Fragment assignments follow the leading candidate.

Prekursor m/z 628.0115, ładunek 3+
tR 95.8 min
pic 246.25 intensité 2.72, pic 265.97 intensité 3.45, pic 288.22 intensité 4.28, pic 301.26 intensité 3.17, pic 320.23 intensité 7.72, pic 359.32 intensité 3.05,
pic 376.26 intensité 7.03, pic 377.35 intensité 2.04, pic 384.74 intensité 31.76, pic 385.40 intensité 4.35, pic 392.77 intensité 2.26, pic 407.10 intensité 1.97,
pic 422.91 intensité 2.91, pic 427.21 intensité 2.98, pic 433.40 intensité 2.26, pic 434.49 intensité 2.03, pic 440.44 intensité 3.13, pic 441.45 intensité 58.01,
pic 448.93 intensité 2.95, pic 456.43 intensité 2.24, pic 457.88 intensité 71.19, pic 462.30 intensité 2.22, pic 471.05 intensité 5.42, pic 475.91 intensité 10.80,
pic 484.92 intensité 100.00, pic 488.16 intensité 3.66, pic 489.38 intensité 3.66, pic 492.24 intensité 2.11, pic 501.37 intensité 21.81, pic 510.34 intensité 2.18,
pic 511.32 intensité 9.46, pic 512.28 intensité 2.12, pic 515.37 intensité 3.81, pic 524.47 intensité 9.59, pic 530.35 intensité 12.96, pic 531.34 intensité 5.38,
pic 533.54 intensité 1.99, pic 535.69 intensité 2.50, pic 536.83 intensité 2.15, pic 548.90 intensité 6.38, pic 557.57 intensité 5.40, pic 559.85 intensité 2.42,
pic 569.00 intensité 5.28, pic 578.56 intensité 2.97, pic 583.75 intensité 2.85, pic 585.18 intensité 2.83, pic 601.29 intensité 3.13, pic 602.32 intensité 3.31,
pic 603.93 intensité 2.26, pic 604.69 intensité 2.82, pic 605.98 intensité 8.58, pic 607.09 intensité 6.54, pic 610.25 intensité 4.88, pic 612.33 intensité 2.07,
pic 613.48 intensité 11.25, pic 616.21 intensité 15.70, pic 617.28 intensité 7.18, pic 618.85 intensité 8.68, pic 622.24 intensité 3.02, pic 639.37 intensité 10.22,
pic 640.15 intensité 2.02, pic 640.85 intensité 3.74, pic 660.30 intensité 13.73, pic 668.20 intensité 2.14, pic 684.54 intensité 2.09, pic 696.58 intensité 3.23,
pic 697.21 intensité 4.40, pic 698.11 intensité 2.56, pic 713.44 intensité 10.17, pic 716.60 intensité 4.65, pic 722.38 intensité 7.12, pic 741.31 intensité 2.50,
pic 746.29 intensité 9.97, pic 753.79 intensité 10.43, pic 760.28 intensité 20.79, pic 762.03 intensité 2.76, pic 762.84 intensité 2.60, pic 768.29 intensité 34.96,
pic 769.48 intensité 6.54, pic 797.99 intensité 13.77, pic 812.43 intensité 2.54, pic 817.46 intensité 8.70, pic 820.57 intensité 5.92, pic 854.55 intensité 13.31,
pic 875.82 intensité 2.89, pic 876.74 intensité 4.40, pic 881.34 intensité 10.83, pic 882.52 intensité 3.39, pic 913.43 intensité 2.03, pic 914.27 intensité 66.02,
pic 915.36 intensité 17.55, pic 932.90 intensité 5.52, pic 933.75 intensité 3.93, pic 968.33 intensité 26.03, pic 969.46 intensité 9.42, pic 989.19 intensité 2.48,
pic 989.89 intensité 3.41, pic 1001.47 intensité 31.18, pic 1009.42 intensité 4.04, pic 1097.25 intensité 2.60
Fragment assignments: 288.22 -> y(2) | 488.16 -> y(4) | 746.29 -> y(6) | 817.46 -> y(7) | 914.27 -> y(8) | 457.88 -> y(8)^2 | 1001.47 -> y(9) | 501.37 -> y(9)^2 | 511.32 -> b(3) | 639.37 -> b(4) | 768.29 -> b(5) | 384.74 -> b(5)^2 | 881.34 -> b(6) | 441.45 -> b(6)^2 | 968.33 -> b(7) | 484.92 -> b(7)^2 | 797.99 -> b(13)^2 | 854.55 -> b(14)^2 | 475.91 -> b(7)-H2O^2 | 524.47 -> b(8)-H2O^2 | 512.28 -> b(3) M+1 | 769.48 -> b(5) M+1 | 882.52 -> b(6) M+1 | 915.36 -> y(8) M+1 | 969.46 -> b(7) M+1
Peptide call: [TMT6plex]-APLQELSPAEEEALR
Certainty: 99%
Not ruled out: none in contention
Chemical formula: C79[13C]4H137N20[15N]O28 | Calculated monoisotopic mass: 1881.0046 Da | Error: +4.3 ppm | Explained intensity: 63% | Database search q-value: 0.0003 | Source protein: 4-hydroxy-2-oxoglutarate aldolase, mitochondrial (HOGA1, Q86XE5) | Measured neutral mass: 1881.013 Da | Order taken from the database: A1-L3, E12-A13

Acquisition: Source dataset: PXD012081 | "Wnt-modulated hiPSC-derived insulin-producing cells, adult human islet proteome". Species of origin: Homo sapiens. Sample details: run type: fraction series; material: hiPSC-derived pancreatic endocrine cells and adult pancreatic islets (mixed in TMT pool); extract: basic pH reversed-phase peptide fraction. The protein sample was treated with trypsin for digestion. Data were collected with CID fragmentation on Orbitrap Fusion. The fragment scans are low resolution (about ±0.5 m/z).